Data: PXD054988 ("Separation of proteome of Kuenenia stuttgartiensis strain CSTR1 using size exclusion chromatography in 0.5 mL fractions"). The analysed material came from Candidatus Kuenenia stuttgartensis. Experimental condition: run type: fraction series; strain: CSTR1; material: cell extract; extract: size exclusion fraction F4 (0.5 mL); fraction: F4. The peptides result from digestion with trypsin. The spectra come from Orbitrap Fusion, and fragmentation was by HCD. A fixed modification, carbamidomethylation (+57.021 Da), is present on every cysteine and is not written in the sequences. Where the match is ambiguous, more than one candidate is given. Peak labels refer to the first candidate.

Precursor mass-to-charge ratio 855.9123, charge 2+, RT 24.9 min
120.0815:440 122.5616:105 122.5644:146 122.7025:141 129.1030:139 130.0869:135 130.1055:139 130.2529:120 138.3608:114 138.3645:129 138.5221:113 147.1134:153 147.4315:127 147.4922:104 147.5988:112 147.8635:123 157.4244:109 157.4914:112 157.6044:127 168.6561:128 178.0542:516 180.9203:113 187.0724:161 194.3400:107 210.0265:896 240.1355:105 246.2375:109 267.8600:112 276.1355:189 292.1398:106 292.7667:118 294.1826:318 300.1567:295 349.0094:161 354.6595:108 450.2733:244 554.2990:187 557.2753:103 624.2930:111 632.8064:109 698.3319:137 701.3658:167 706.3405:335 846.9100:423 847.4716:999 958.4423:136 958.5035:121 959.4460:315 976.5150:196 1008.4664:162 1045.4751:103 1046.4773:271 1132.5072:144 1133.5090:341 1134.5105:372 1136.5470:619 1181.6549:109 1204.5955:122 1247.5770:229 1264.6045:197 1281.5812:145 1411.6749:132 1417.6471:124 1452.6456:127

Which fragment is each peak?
[(147.11, "y1"), (294.18, "y2"), (450.27, "y4"), (847.47, "y8"), (976.52, "y9"), (1136.55, "y10"), (1264.60, "y11"), (632.81, "y11^2"), (1411.67, "y12"), (706.34, "y12^2"), (187.07, "b2"), (300.16, "b3"), (1417.65, "b13"), (129.10, "y1-18"), (130.09, "y1-17"), (958.50, "y9-18"), (1247.58, "y11-17"), (624.29, "y11-17^2"), (557.28, "b5-18"), (846.91, "p-18^2"), (276.14, "internal FQ"), (554.30, "internal PGKDGV"), (120.08, "F immonium")]

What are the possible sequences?
EGIFQCEPGKDGVFK, 99%